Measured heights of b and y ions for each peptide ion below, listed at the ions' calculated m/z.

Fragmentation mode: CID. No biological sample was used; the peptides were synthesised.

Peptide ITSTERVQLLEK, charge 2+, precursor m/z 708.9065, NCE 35
215.1390	6	b2
276.1554	28	y2
302.1711	1	b3
365.2289	1	y6^2
389.2395	23	y3
394.2191	1	b7^2
443.2794	2	y7^2
458.2484	7	b8^2
502.3235	25	y4
507.8008	2	y8^2
514.7904	9	b9^2
532.2613	2	b5
558.3246	3	y9^2
571.3324	5	b10^2
601.8406	40	y10^2
630.3821	13	y5
635.8537	5	b11^2
652.3644	27	y11^2
688.3624	19	b6
729.4505	11	y6
787.4308	17	b7
885.5516	20	y7
915.4894	53	b8
1014.5942	5	y8
1028.5735	66	b9
1115.6418	5	y9
1141.6576	100	b10
1202.6740	21	y10
1270.7002	75	b11
1303.7216	4	y11

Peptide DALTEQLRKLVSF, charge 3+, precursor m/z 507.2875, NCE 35
166.0863	2	y1
187.0713	6	b2
253.1183	1	y2
297.1865	1	y5^2
300.1554	3	b3
352.1867	1	y3
375.2371	1	y6^2
401.2031	2	b4
431.7791	2	y7^2
464.2484	1	b8^2
465.2708	1	y4
495.8084	28	y8^2
528.2958	1	b9^2
530.2457	1	b5
560.3297	18	y9^2
593.3657	1	y5
610.8535	50	y10^2
634.3721	3	b11^2
667.3956	100	y11^2
677.8881	6	b12^2
702.9141	3	y12^2
749.4669	1	y6
771.3883	1	b7
927.4894	1	b8
1055.5844	1	b9

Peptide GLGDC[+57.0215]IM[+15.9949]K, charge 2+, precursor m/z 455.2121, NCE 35
147.1128	3	y1
171.1128	17	b2
228.1343	3	b3
284.1351	1	y4^2
294.1482	4	y2
343.1612	4	b4
370.1593	25	y6^2
407.2323	2	y3
426.7013	5	y7^2
503.1919	1	b5
567.2629	9	y4
616.2759	3	b6
682.2899	8	y5
739.3113	100	y6
763.3113	11	b7

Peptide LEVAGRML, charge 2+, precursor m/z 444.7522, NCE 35
132.1019	3	y1
243.1339	98	b2
263.1424	2	y2
323.6889	11	y6^2
342.2024	23	b3
379.2049	29	b7^2
388.2102	9	y7^2
413.2395	16	b4
419.2435	4	y3
470.2609	1	b5
476.2650	29	y4
547.3021	48	y5
626.3621	3	b6
646.3705	100	y6
757.4025	12	b7
775.4131	2	y7

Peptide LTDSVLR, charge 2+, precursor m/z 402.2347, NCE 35
175.1190	3	y1
215.1390	35	b2
237.6554	1	y4^2
288.2030	7	y2
295.1689	1	y5^2
330.1660	3	b3
345.6927	1	y6^2
387.2714	4	y3
417.1980	2	b4
474.3035	10	y4
516.2664	3	b5
589.3304	100	y5
629.3505	2	b6
690.3781	14	y6